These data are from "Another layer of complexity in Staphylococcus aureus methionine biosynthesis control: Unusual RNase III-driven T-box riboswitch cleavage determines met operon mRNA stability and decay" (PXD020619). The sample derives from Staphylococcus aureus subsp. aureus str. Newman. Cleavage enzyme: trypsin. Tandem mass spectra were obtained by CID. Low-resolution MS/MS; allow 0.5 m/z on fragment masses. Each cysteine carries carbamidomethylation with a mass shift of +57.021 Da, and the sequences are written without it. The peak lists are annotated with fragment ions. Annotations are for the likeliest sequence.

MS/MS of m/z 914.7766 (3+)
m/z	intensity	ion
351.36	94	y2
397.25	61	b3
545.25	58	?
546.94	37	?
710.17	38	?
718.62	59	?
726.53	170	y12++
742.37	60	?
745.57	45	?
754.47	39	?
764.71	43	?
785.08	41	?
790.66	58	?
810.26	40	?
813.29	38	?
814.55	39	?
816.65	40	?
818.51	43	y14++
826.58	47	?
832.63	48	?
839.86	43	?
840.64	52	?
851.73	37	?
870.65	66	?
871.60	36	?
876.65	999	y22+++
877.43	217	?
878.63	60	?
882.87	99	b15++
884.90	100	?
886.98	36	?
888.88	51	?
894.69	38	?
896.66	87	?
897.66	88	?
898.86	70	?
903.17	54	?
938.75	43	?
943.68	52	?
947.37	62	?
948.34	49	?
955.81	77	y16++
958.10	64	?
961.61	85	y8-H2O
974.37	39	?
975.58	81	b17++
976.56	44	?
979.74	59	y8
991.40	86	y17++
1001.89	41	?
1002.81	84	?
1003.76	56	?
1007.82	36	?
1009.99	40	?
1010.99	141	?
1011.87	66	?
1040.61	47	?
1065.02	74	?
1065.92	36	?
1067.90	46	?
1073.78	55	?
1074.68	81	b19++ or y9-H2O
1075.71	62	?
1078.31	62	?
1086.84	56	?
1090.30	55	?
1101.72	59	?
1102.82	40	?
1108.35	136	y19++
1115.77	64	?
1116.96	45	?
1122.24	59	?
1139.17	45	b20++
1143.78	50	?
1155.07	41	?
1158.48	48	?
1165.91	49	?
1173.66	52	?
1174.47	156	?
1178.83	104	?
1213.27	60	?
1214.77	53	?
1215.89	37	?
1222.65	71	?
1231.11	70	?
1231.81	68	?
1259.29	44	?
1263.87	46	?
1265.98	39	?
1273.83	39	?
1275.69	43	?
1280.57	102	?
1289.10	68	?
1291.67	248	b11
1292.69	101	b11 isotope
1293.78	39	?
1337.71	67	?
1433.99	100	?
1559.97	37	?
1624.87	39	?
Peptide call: DR(+10)DMSFANCALPYVIGEVVEDR(+10)R(+10)
Confidence: 0.99
Modifications: a heavy SILAC label on R2, a heavy SILAC label on R22 and a heavy SILAC label on R23; Chemical formula: C97[13C]18H182N22[15N]12O38S2; Theoretical neutral mass: 2741.3044 Da; Precursor error: +1.3 ppm; Cleavages seen: 11 of 22; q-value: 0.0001; Source protein: Coenzyme A disulfide reductase (cdr, A6QFI1); Measured neutral mass: 2741.308 Da